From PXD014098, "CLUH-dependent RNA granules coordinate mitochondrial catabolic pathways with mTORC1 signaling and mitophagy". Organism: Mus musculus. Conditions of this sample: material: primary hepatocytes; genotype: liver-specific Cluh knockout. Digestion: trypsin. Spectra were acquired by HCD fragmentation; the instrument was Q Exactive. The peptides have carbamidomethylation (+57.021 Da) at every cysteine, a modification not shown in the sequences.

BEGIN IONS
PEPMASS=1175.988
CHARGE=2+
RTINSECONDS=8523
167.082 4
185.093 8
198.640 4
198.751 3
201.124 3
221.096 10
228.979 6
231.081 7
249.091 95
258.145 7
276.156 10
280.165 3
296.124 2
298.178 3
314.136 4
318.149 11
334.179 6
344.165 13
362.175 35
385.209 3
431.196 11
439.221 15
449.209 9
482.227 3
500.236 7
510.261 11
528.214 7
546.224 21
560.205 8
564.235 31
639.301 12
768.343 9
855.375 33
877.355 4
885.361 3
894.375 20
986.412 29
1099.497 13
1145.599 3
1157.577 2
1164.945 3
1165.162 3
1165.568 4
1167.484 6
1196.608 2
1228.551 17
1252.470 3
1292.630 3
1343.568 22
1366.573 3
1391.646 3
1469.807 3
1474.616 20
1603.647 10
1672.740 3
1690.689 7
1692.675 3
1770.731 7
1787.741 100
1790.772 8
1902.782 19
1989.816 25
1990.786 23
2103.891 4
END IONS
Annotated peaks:
y2+: 276.16
y3+: 439.22
y4+: 510.26
y5+: 639.30
y6+: 768.34
y7+: 855.38
y8+: 986.41
y9+: 1099.50
y10+: 1228.55
y11+: 1343.57
y12+: 1474.62
y13+: 1603.65
y14+: 1690.69
y15+: 1787.74
y15++: 894.38
y16+: 1902.78
y17+: 1989.82
b2+: 249.09
b3+: 362.18
b4+: 449.21
b5+: 564.24
b8+: 877.36
b11+: 1252.47
y2-H2O+: 258.15
y15-NH3+: 1770.73
y15-H2O++: 885.36
b2-CH4SO+: 185.09
b2-H2O+: 231.08
b3-CH4SO+: 298.18
b3-H2O+: 344.17
b4-CH4SO+: 385.21
b4-H2O+: 431.20
b5-CH4SO+: 500.24
b5-H2O+: 546.22
a2+: 221.10
a3+: 334.18
parent-NH3++: 1167.48
int(LS): 201.12
int(PSE-H2O): 296.12
int(PSE): 314.14
int(PSEMD): 560.21
Candidates:
- M(ox)TLSDPSEMDELMSEEAYEK (0.99)
Modifications: oxidation on M1 | Elemental formula: C96H151N21O41S3 | Theoretical neutral mass: 2349.9538 Da | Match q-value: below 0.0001 | Species: Mus musculus | Residues whose order the peaks leave open: M1-T2, E19-K20